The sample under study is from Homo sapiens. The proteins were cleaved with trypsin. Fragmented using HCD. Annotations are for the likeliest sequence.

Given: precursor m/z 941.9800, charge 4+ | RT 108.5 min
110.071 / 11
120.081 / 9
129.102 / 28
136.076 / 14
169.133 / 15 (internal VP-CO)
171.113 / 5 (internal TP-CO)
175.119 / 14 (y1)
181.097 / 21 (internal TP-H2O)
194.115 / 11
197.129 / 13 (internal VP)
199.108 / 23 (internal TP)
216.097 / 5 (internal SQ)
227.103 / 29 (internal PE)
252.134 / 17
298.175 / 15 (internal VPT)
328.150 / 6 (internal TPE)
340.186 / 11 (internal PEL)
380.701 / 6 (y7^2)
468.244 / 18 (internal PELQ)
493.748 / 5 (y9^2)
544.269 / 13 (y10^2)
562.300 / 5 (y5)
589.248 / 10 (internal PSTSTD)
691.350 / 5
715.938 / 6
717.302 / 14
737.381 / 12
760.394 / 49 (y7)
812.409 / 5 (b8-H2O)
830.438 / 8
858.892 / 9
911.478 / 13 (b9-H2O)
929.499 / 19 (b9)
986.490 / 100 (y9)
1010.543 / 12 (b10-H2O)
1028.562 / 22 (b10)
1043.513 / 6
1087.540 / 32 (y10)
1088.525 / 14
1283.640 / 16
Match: SSVKTPETVVPTAPELQPSTSTDQPVTPEPTSQATR isolated at M+1
Match confidence: 90%
Chemical formula: C160H263N43O61; Bonds covered: 7 of 35; Taxon: Homo sapiens; Observed mass: 3763.891 Da (M+1 peak); Residues the ladder does not order: S1-V9, P11-V26, P28-E29, P30-T31, S32-T35